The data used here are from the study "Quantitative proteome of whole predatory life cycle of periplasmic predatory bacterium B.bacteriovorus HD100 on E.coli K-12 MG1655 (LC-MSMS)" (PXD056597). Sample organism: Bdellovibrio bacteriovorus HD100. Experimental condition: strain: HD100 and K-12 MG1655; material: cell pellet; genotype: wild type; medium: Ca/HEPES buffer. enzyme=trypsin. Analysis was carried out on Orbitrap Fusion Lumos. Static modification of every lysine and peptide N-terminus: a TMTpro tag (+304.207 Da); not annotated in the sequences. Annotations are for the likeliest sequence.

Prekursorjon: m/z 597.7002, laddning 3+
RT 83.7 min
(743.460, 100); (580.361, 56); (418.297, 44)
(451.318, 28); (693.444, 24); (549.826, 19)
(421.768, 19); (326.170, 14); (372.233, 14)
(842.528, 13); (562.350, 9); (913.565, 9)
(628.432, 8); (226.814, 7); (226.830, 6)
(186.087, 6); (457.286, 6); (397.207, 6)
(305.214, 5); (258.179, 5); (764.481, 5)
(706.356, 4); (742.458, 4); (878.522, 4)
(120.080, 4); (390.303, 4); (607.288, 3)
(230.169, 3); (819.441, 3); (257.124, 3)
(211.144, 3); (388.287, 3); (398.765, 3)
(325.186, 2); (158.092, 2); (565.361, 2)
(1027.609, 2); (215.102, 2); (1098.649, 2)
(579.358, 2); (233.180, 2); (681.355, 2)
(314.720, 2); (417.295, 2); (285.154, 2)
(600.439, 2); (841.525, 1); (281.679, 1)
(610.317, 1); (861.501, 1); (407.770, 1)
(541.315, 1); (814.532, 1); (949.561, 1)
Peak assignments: [(451.318, "y1 +K"), (580.361, "y2 +E"), (693.444, "y3 +I"), (764.481, "y4 +A"), (878.522, "y5 +N"), (949.561, "y6 +A"), (418.297, "b1 +L"), (628.432, "b3 +PL"), (743.460, "b4 +D"), (842.528, "b5 +V"), (913.565, "b6 +A"), (1027.609, "b7 +N"), (1098.649, "b8 +A"), (562.350, "y2-H2O"), (281.679, "y2-H2O++"), (861.501, "y5-NH3"), (390.303, "a1"), (600.439, "a3"), (814.532, "a5"), (158.092, "internal-AN-CO"), (186.087, "internal-AN"), (211.144, "internal-PL"), (215.102, "internal-DV"), (257.124, "internal-ANA"), (285.154, "internal-VAN"), (326.170, "internal-PLD"), (610.317, "internal-PLDVAN"), (305.214, "cleaved tag")]
Candidates:
1) LPLDVANAIEK [0.99]
Molecular formula: C69[13C]14H141N15[15N]4O23 | Intensity explained: 74% | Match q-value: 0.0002 | Observed mass: 1790.079 Da